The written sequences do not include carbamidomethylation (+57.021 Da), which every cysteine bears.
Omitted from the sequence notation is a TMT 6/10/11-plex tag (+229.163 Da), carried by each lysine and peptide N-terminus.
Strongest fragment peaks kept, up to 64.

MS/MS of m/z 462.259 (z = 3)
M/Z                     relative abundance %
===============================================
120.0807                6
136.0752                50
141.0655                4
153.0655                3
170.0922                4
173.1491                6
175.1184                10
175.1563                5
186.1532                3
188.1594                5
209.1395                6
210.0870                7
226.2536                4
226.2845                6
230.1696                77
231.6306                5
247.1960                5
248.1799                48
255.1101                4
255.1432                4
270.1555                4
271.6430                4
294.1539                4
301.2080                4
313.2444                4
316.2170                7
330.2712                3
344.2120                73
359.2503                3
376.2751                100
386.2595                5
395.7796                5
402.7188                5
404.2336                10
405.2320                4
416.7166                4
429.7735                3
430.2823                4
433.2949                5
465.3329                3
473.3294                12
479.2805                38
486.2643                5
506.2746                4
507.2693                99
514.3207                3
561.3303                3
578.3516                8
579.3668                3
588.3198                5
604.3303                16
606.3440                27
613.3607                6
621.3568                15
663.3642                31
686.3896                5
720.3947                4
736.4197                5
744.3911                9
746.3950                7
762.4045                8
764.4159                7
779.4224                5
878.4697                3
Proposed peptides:
- NYVGTNMK	0.99
Modified residues: only the fixed ones | Neutral mass: 1383.755 Da
Explained peaks:
136.0752 imm Y
230.1696 cleaved tag
316.2170 a1
344.2120 b1
359.2503 y1-NH3
376.2751 y1
479.2805 a2
507.2693 b2
578.3516 a3
604.3303 y3-NH3
606.3440 b3
621.3568 y3
663.3642 b4
736.4197 a5
746.3950 b5-H2O
762.4045 y5-NH3
764.4159 b5
779.4224 y5

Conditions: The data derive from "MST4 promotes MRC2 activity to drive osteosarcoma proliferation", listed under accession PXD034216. Organism: Homo sapiens. Conditions of this sample: strain: SaOS-2; material: osteosarcoma cells; tmt mix: MST4 overexpression and empty vector control, three replicates each. Proteolysis: trypsin. Which instrument and fragmentation? Orbitrap Fusion and HCD.